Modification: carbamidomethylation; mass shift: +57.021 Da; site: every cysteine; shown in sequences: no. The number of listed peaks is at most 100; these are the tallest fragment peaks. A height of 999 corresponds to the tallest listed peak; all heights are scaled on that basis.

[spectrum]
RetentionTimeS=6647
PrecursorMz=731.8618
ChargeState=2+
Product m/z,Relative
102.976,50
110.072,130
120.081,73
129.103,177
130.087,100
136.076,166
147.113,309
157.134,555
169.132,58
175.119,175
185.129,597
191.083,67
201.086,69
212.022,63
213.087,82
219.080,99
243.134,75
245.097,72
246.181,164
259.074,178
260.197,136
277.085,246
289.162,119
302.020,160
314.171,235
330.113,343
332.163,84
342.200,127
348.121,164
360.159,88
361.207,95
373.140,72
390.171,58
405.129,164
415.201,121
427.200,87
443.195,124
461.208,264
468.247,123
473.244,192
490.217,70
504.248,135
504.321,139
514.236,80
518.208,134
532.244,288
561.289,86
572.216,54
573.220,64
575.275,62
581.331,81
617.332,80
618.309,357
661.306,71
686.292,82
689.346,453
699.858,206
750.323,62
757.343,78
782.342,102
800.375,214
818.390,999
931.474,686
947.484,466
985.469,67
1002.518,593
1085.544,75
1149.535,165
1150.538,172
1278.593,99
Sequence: ALEM[Oxidation]AIEAGAEDVK (secure)
Modifications: oxidation on M4
Monoisotopic mass: 1461.7021 Da
Error: +4.7 ppm
Bond coverage: 11 of 13
Protein match: Translational activator of cytochrome c oxidase 1 (TACO1, Q9BSH4)
Protein's organism: Homo sapiens
Residues whose order the peaks leave open: A1-L2, A10-E11
Explained peaks:
y1-H2O: 129.103
y1-NH3: 130.087
y1: 147.113
a2: 157.134
b2: 185.129
internal-M[Oxidation]A-CO: 191.083
internal-EA: 201.086
internal-M[Oxidation]A: 219.080
internal-LE: 243.134
y2: 246.181
internal-EM[Oxidation]-H2O: 259.074
internal-EM[Oxidation]: 277.085
b3: 314.171
internal-EM[Oxidation]A-H2O: 330.113
internal-M[Oxidation]AI: 332.163
internal-EM[Oxidation]A: 348.121
y3: 361.207
internal-LEM[Oxidation]: 390.171
b4-H2O: 443.195
b4: 461.208
b5-CH4SO: 468.247
a5: 504.248
b5-H2O: 514.236
b5: 532.244
y5: 561.289
y11^2+: 575.275
b6-CH4SO: 581.331
y6: 618.309
y7: 689.346
precursor-CH4SO^2+: 699.858
y8-H2O: 800.375
y8: 818.390
y9: 931.474
y10: 1002.518
y11-CH4SO: 1085.544
y11: 1149.535
y11 M+1: 1150.538
y12: 1278.593

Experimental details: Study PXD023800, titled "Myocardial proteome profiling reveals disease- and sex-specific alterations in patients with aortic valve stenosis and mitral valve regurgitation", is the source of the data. Sample origin: Homo sapiens. Left ventricular myocardial biopsies from patients with aortic valve stenosis, mitral valve regurgitation and healthy donor hearts were profiled by label-free proteomics to find disease- and sex-specific protein changes. Individual samples were measured on an Orbitrap Fusion, and a pooled reference peptide mix from all groups was measured on a Q Exactive HF-X. The peptides result from digestion with trypsin. Fragment ions were generated by HCD.